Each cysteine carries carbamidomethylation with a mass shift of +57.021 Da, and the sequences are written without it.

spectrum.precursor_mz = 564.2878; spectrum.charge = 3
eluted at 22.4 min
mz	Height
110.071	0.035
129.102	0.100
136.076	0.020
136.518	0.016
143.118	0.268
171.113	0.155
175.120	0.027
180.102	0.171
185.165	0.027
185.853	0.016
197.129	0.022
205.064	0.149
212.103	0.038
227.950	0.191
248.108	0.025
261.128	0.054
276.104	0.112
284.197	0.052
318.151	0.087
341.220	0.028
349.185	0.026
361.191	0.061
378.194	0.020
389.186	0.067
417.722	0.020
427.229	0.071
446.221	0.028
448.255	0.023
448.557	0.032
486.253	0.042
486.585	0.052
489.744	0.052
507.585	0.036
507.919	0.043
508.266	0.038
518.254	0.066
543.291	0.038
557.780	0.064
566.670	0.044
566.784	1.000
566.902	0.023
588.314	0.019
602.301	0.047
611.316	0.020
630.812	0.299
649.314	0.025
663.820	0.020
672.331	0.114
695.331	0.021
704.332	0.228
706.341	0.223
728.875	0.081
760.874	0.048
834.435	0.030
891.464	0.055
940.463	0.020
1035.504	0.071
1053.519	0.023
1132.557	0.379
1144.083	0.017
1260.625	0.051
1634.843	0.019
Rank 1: unassigned
Precursor neutral mass: 1689.842 Da

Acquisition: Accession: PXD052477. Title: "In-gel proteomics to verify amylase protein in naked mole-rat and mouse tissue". Organisms in this study: Mus musculus and Heterocephalus glaber. Recorded for this sample: extract: in-gel tryptic digest. Enzymatic digestion was performed using trypsin. Data were collected with HCD fragmentation on Orbitrap Exploris 480.